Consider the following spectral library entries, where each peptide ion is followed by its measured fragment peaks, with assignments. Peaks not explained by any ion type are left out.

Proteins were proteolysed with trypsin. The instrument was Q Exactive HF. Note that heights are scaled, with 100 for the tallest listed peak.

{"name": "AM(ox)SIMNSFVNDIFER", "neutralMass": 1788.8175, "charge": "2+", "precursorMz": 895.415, "data": [[155.081,17,"b2-CH4SO"],[173.128,13,"internal SI-CO"],[175.118,36,"y1"],[201.123,10,"internal SI"],[214.118,2,"internal VN"],[217.064,4,"internal M(ox)S-H2O"],[219.079,78,"b2"],[235.075,3,"internal M(ox)S"],[242.113,18,"b3-CH4SO"],[246.090,4,"internal MN"],[286.149,2,"y2-H2O"],[288.100,90,"b3-H2O"],[304.161,16,"y2"],[306.111,61,"b3"],[330.149,8,"internal M(ox)SI-H2O"],[331.137,2,"internal NSF-H2O"],[332.161,3,"internal SIM"],[333.122,2,"internal MNS"],[348.158,8,"internal M(ox)SI"],[349.149,3,"internal NSF"],[391.197,17,"a4"],[401.184,46,"b4-H2O"],[419.195,17,"b4"],[434.207,4,"y3-NH3"],[451.230,22,"y3"],[486.236,4,"b5-CH4SO"],[532.225,5,"b5-H2O"],[564.312,62,"y4"],[679.338,16,"y5"],[776.361,8,"y6-NH3"],[793.382,46,"y6"],[892.451,49,"y7"],[1022.498,3,"y8-NH3"],[1039.517,44,"y8"],[1126.546,53,"y9"],[1222.584,4,"y10-H2O"],[1223.567,19,"y10-NH3"],[1240.590,86,"y10"],[1354.615,22,"y11-NH3"],[1371.633,100,"y11"],[1554.724,11,"y13-NH3"],[1571.748,40,"y13"]]}
Match confidence: 99%